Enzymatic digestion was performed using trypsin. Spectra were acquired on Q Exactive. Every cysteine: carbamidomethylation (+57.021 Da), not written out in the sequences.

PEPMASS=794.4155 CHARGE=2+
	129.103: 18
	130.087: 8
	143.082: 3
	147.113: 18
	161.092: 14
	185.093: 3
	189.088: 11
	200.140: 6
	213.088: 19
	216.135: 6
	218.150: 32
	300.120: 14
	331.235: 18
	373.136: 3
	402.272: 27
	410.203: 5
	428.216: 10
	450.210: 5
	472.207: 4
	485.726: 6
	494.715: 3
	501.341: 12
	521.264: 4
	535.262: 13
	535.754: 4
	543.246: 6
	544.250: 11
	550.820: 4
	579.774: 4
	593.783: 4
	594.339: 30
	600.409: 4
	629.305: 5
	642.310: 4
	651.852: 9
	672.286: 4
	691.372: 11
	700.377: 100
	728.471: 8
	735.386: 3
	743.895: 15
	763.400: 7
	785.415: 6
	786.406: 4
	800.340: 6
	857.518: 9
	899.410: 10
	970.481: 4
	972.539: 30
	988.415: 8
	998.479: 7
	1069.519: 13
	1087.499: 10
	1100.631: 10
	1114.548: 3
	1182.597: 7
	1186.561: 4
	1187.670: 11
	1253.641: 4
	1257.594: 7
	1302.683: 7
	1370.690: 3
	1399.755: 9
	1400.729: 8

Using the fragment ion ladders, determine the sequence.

For precursor m/z 794.4155 and charge 2+: neutral mass 1586.816 Da.

y ladder from the C-terminus, baseline water + proton = 19.018:
y1 147.113: +128.095 = K
y2 218.150: +71.037 = A
y3 331.235: +113.085 = L/I
y4 402.272: +71.037 = A
y5 501.341: +99.069 = V
y6 600.409: +99.068 = V
y7 728.471: +128.062 = Q
y8 857.518: +129.047 = E
y9 972.539: +115.021 = D
y10 1100.631: +128.092 = K
y11 1187.670: +87.039 = S
y12 1302.683: +115.013 = D
y13 1399.755: +97.072 = P
Intact peptide (MH+) less the final y ion: 188.07 = possibly G + M, or S + T (order not shown)

b series, read from the N-terminus, starting from a proton (1.007):
b2 189.088: +188.081 = possibly G + M, or S + T (order not shown)
b 988.415: +799.327 = residues left unassigned
b 1087.499: +99.084 = V
b 1186.561: +99.062 = V
b 1257.594: +71.033 = A
b 1370.690: +113.096 = L/I
The gap from the last b ion to the whole peptide (MH+, less water) is 199.12, which corresponds to possibly A + K (order not shown)

The steps fix [188.081]PDSKDEQVVALAK, where a mass stands for residues that they leave open. L is written for L/I.

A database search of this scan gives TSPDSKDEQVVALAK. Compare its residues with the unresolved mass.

TS accounts for the 188.081 gap (calc. 188.080).
The whole peptide comes to 1586.815 Da, against 1586.816 measured.

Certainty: 99%
Labelled peaks:
| m/z | ion |
|---|---|
| 129.103 | y1-H2O |
| 130.087 | y1-NH3 |
| 147.113 | y1 |
| 161.092 | a2 |
| 185.093 | int. SP |
| 189.088 | b2 |
| 200.140 | y2-H2O |
| 213.088 | int. PD |
| 216.135 | int. SK |
| 218.150 | y2 |
| 300.120 | int. SPD |
| 331.235 | y3 |
| 373.136 | int. DEQ |
| 402.272 | y4 |
| 428.216 | int. PDSK |
| 472.207 | int. DEQV |
| 494.715 | b9++ |
| 501.341 | y5 |
| 543.246 | int. PDSKD |
| 544.250 | b10++ |
| 550.820 | y10++ |
| 593.783 | b11++ |
| 594.339 | y11++ |
| 600.409 | y6 |
| 629.305 | b12++ |
| 651.852 | y12++ |
| 672.286 | int. PDSKDE |
| 691.372 | y13-H2O++ |
| 700.377 | y13++ |
| 728.471 | y7 |
| 735.386 | y14-NH3++ |
| 743.895 | y14++ |
| 785.415 | precursor-H2O++ |
| 857.518 | y8 |
| 972.539 | y9 |
| 988.415 | b9 |
| 1087.499 | b10 |
| 1100.631 | y10 |
| 1186.561 | b11 |
| 1187.670 | y11 |
| 1257.594 | b12 |
| 1302.683 | y12 |
| 1370.690 | b13 |
| 1399.755 | y13 |